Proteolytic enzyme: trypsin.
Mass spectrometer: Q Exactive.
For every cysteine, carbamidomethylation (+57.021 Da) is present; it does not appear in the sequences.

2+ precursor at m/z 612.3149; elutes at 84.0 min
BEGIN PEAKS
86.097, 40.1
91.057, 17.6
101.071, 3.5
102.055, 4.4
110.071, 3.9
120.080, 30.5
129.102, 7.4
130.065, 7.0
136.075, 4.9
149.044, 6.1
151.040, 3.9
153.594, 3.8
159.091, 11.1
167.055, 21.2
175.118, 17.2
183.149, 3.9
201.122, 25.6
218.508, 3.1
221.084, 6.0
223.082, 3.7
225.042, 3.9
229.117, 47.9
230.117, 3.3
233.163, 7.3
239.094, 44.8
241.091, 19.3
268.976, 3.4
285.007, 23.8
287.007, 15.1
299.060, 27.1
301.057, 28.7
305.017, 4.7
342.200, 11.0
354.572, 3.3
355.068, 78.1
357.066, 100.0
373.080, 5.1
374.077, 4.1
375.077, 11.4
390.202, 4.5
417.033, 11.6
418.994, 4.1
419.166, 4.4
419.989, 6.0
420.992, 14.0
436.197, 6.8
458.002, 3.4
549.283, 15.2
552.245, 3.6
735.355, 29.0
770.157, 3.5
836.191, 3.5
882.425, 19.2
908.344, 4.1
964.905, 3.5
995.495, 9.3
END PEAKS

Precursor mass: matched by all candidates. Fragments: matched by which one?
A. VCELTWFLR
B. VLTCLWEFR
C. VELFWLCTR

Answer: C

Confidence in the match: 0.99
Explained peaks: y1 175.12 | y3 436.20 | y4 549.28 | y5 735.36 | y6 882.43 | y7 995.50 | b2 229.12 | b3 342.20 | y3-NH3 419.17 | a2 201.12 | internal ELF 390.20 | imm(L/I) 86.10 | imm(E) 102.06 | imm(F) 120.08 | imm(W) 159.09